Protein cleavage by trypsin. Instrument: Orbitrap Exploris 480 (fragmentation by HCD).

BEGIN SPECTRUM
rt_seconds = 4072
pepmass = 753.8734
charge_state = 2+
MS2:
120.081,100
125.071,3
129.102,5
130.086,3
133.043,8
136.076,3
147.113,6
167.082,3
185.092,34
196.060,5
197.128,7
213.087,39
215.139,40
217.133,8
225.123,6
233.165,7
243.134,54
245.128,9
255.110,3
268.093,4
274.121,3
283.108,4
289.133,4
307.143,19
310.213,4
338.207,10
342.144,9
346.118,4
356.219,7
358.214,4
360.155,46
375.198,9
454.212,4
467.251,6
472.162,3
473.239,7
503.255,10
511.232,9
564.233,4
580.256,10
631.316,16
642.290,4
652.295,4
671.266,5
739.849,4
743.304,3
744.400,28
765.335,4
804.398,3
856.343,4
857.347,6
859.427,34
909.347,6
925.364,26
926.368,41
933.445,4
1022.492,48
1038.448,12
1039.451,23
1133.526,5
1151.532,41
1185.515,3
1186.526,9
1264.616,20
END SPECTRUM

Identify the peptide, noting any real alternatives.
1. ELLEYDLQQREA 99%

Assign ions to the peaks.
b2	243.134
y8	1022.492
y9	1151.532
a2	215.139
y7	859.427
y6	744.400
y10	1264.616
y5	631.316
b3-H2O	338.207
y4	503.255
y3	375.198
b3	356.219
b2-H2O	225.123
b4-H2O	467.251
y9-H2O	1133.526
Y immonium	136.076

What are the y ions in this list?
y3, y4, y5, y6, y7, y8, y9 and y10.